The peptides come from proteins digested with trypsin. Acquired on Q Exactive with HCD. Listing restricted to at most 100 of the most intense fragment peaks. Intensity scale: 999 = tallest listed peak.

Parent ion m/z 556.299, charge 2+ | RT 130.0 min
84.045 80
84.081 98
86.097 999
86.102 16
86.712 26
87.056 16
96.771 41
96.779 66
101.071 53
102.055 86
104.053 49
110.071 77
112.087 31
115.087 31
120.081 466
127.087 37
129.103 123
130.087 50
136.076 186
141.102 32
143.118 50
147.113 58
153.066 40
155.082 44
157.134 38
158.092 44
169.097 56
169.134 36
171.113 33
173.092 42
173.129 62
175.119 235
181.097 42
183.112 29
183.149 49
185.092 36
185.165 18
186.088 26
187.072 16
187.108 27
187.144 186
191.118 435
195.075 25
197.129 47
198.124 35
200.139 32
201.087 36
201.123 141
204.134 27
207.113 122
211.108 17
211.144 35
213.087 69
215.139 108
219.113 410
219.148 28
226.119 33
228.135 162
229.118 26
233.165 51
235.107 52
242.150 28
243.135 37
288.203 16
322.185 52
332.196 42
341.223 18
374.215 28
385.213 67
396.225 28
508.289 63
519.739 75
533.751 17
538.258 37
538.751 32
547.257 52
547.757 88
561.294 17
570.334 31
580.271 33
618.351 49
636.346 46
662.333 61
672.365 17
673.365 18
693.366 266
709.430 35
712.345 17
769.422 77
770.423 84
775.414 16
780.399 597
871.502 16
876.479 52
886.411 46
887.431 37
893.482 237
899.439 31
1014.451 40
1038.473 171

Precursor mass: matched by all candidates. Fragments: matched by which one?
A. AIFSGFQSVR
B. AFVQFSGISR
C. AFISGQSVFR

The answer is AFISGQSVFR, option C.

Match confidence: 0.99
Peaks accounted for: y1+ 175.119, y2+ 322.185, y4+ 508.289, y5+ 636.346, y6+ 693.366, y7+ 780.399, y8+ 893.482, b2+ 219.113, b3+ 332.196, y1-NH3+ 158.092, a2+ 191.118, int(SV-H2O) 169.097, int(IS-CO) 173.129, int(IS-H2O) 183.112, int(GQ) 186.088, int(SV) 187.108, int(IS) 201.123, immonium Q-NH3 84.045, immonium L/I 86.097, immonium Q 101.071, immonium R-NH3 112.087, immonium F 120.081